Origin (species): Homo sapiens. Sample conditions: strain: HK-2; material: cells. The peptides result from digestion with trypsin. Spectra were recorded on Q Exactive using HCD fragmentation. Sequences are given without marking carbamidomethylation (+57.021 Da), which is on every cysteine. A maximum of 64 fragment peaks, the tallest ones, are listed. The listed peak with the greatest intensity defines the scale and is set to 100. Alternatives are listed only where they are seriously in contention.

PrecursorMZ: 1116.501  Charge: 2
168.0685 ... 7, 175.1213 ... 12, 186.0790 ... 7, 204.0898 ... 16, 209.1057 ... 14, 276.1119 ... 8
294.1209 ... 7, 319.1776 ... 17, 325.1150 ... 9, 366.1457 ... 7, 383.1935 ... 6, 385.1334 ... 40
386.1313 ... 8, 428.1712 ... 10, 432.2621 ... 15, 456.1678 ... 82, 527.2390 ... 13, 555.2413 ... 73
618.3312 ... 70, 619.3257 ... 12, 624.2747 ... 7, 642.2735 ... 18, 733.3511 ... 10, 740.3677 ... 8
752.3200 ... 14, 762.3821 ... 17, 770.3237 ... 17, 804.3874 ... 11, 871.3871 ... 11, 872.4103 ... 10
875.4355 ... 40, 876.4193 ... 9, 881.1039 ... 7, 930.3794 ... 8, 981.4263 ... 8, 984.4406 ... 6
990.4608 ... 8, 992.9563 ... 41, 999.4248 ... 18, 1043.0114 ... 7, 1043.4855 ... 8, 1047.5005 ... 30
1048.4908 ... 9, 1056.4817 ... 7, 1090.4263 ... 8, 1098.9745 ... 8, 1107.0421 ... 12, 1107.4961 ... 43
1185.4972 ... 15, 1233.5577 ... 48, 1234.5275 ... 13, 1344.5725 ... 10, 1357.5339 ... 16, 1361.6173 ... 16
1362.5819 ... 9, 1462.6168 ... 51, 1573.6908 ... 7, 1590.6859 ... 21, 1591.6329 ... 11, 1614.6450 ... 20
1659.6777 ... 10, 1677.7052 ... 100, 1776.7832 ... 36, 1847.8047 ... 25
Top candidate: SCHAVSQTQGEGDAADGEIGSR
Estimated confidence: 99%
Close rivals: n/a
PTMs: only the fixed ones; Calculated monoisotopic mass: 2230.9509 Da; Share of listed intensity explained: 77%; Backbone bonds with an ion: 17 of 21; Neutral mass: 2230.987 Da; Residues the ladder does not order: S1-C2, G10-E11, G17-E18, G20-S21
Marked peaks:
175.1213: y1
319.1776: y3
432.2621: y4
618.3312: y6
733.3511: y7
804.3874: y8
875.4355: y9
990.4608: y10
1233.5577: y13
1361.6173: y14
1462.6168: y15
1590.6859: y16
1677.7052: y17
1776.7832: y18
1847.8047: y19
992.9563: y20++
385.1334: b3
456.1678: b4
555.2413: b5
642.2735: b6
770.3237: b7
871.3871: b8
999.4248: b9
1185.4972: b11
1357.5339: b13
1614.6450: b16
1344.5725: y14-NH3
1573.6908: y16-NH3
984.4406: y20-NH3++
752.3200: b7-H2O
981.4263: b9-H2O
428.1712: a4
527.2390: a5
1107.4961: precursor-H2O++
209.1057: int HA